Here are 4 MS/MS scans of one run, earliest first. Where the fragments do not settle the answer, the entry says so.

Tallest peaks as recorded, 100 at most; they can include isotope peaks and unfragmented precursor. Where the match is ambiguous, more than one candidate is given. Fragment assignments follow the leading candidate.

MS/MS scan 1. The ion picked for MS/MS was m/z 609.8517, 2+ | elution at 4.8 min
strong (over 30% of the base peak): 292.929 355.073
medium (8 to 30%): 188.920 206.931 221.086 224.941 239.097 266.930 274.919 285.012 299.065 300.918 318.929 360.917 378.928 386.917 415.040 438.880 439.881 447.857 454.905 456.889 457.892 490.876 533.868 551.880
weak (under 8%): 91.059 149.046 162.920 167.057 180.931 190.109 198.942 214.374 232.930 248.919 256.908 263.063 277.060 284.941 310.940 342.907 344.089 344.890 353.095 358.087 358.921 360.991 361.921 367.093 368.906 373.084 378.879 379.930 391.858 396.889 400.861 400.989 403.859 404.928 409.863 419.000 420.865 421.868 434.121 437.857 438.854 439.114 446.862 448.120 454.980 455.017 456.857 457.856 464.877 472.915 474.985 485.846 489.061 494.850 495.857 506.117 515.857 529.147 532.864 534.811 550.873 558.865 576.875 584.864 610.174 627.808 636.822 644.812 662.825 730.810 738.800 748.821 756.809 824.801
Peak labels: -
First choice: not identified

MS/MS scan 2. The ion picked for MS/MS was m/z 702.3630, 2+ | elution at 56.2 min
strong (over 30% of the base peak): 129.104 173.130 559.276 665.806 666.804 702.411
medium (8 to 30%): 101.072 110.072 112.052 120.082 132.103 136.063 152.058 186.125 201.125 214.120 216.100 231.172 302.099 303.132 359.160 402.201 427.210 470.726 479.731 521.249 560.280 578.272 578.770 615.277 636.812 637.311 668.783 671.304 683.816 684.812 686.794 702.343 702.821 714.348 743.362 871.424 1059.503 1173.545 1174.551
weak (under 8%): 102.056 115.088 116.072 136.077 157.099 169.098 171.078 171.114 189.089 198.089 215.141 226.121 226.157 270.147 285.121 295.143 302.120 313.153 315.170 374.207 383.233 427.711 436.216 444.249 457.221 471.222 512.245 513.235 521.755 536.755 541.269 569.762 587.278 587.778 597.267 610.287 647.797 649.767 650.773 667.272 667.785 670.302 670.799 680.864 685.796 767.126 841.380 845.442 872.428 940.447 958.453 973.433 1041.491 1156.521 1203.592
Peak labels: Q immonium at 101.072 | y1 at 132.103 | a2 at 173.130 | b2 at 201.125 | y2 at 231.172 | int(SQS-18) at 285.121 | int(PSQ-18) at 295.143 | int(SQS) at 303.132 | int(PSQ) at 313.153 | int(TNV) at 315.170 | int(KDD) at 359.160 | int(STNV) at 402.201 | b8(2+) at 436.216 | b4 at 444.249 | b9-18(2+) at 470.726 | b9-17(2+) at 471.222 | b9(2+) at 479.731 | b10-18(2+) at 521.249 | b10-18(2+) 13C at 521.755 | b5-18 at 541.269 | b5 at 559.276 | b5 13C at 560.280 | b11-18(2+) at 578.272 | b11-18(2+) 13C at 578.770 | b11(2+) at 587.278 | b11(2+) 13C at 587.778 | int(PSQSTN) at 615.277 | b12(2+) at 636.812 | b12(2+) 13C at 637.311 | b7 at 743.362 | y8 at 845.442 | b8 at 871.424 | b8 13C at 872.428 | b9-18 at 940.447 | b9 at 958.453 | b10-18 at 1041.491 | b10 at 1059.503 | b11-17 at 1156.521 | b11 at 1173.545 | b11 13C at 1174.551 | y11 at 1203.592
First choice: SLKDDPSQSTNVL (prob. 0.99)
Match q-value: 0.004
Species: Staphylococcus aureus
Order not fixed by the main ion series: S1-L2, K3-D4, P6-S7

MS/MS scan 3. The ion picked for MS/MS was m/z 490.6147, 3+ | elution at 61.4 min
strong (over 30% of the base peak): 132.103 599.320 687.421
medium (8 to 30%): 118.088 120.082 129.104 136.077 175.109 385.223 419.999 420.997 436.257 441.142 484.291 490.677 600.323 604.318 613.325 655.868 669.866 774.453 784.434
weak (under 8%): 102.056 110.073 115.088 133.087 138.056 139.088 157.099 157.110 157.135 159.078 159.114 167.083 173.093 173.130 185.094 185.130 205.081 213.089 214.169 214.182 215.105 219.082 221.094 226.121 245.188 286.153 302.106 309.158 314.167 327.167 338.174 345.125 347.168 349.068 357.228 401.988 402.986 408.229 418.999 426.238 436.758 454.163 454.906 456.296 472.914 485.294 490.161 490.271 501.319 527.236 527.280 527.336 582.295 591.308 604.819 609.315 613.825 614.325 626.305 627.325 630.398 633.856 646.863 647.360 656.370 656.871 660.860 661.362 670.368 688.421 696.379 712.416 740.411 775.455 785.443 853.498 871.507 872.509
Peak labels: E immonium at 102.056 | y1 at 132.103 | int(PS-28) at 157.099 | int(PS-18) at 167.083 | int(AT) at 173.093 | int(PS) at 185.094 | int(DP) at 213.089 | int(VD) at 215.105 | y2 at 245.188 | b2 at 286.153 | a3 at 357.228 | b3 at 385.223 | y9(2+) at 436.257 | y9(2+) 13C at 436.758 | a4 at 456.296 | b4 at 484.291 | b4 13C at 485.294 | b10(2+) at 527.280 | b5-17 at 582.295 | b5 at 599.320 | b5 13C at 600.323 | b12-18(2+) at 604.318 | b12-18(2+) 13C at 604.819 | b12(2+) at 613.325 | b12(2+) 13C at 613.825 | b12(2+) 13C2 at 614.325 | y6 at 630.398 | b13-18(2+) at 660.860 | b13-18(2+) 13C at 661.362 | b13(2+) at 669.866 | b13(2+) 13C at 670.368 | y7 at 687.421 | y7 13C at 688.421 | b6 at 696.379 | y8 at 774.453 | y8 13C at 775.455 | y9-18 at 853.498 | y9 at 871.507 | y9 13C at 872.509
First choice: REVVDPSGGRATLL (prob. 0.99)
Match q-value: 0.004
Order not fixed by the main ion series: R1-E2, G9-R10, A11-T12

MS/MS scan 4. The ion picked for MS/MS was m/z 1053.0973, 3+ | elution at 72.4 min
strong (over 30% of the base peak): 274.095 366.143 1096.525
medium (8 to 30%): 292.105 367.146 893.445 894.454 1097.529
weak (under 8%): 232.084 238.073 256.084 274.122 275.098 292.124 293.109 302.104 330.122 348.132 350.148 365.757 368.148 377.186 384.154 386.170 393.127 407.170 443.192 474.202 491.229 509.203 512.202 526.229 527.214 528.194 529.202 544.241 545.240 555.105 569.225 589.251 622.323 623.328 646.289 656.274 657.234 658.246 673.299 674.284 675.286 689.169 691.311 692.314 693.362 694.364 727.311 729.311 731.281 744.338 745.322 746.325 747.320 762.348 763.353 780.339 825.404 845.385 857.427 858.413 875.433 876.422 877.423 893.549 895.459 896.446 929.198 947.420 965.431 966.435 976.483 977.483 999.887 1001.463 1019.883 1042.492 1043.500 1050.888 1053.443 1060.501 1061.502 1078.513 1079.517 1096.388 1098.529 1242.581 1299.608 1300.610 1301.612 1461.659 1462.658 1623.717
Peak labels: -
First choice: none found

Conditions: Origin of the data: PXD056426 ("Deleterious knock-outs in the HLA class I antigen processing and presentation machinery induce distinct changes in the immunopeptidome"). The sample was obtained from Homo sapiens. Sample details: strain: HAP1; material: cultured cells; extract: HLA class I immunopeptides (W6/32 immunoprecipitation). The peptides were not produced by a protease digestion step. Mass spectrometer: Q Exactive HF. Fragmentation method: HCD.